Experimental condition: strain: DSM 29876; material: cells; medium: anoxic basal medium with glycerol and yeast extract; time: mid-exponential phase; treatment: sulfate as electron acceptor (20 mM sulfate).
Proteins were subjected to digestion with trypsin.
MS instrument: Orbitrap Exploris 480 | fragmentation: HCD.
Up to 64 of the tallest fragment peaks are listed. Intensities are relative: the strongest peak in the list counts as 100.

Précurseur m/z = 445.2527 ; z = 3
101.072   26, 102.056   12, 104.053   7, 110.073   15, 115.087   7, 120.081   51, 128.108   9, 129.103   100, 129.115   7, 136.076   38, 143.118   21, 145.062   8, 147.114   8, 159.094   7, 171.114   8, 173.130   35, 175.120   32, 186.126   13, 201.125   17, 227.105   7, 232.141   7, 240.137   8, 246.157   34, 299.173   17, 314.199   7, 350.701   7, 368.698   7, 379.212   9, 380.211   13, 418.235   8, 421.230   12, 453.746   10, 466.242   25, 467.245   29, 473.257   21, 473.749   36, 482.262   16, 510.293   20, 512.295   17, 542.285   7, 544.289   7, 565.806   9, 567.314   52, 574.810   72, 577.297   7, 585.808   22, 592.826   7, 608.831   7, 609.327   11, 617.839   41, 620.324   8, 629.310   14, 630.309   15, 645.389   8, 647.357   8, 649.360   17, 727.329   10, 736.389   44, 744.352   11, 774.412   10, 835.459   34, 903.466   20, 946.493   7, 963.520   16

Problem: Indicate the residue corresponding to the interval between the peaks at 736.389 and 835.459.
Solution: The match is valine (V): gap 99.070, residue mass 99.068.

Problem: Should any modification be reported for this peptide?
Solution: Nope.

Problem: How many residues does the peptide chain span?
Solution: Its length is 12 residues.

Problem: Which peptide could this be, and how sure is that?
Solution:
- VTGIQVSHSHIR	0.99

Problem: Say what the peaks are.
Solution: 175.120: y1 +R, 512.295: y4 +SHI, 649.360: y5 +H, 736.389: y6 +S, 368.698: y6++, 835.459: y7 +V, 418.235: y7++, 963.520: y8 +Q, 482.262: y8++, 567.314: y10++ +GI, 617.839: y11++ +T, 201.125: b2 +VT, 946.493: y8-NH3, 473.257: y8-H2O++, 473.749: y8-NH3++, 608.831: y11-H2O++, 609.327: y11-NH3++, 240.137: b3-H2O, 173.130: a2, 299.173: internal GIQ, 101.072: immonium Q, 110.073: immonium H, 129.115: immonium R

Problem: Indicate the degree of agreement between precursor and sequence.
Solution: The calculated value is m/z 445.2494, and the resulting error is +7.5 ppm.